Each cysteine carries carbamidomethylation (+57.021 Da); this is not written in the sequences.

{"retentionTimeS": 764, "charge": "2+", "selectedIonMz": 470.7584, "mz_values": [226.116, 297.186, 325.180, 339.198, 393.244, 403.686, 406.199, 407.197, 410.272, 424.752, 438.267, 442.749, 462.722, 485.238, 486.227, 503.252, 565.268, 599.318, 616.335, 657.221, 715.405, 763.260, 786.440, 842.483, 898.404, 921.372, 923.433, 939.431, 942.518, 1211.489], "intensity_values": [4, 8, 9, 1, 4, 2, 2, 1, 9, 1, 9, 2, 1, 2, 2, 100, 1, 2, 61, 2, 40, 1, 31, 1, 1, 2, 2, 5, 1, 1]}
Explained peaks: 406.199 y(4); 503.252 y(5); 616.335 y(6); 715.405 y(7); 786.440 y(8); 226.116 b(3); 325.180 b(4); 438.267 b(5); 485.238 y(5)-H2O; 486.227 y(5)-NH3; 410.272 a(5)
Call: GPAVIPGSSR (confidence 99%)
Formula: C40H69N13O13
Precursor mass error: -12.2 ppm
Cleavages seen: 5 of 9
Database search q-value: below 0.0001
Order not fixed by the main ion series: G1-P2, G7-R10

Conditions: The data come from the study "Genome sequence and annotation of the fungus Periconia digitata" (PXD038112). The biological source of the sample is Periconia digitata. Recorded for this sample: strain: Y3 (CNCM I-4278); material: mycelium. Digestion protease: trypsin. The instrument in this experiment was timsTOF Pro.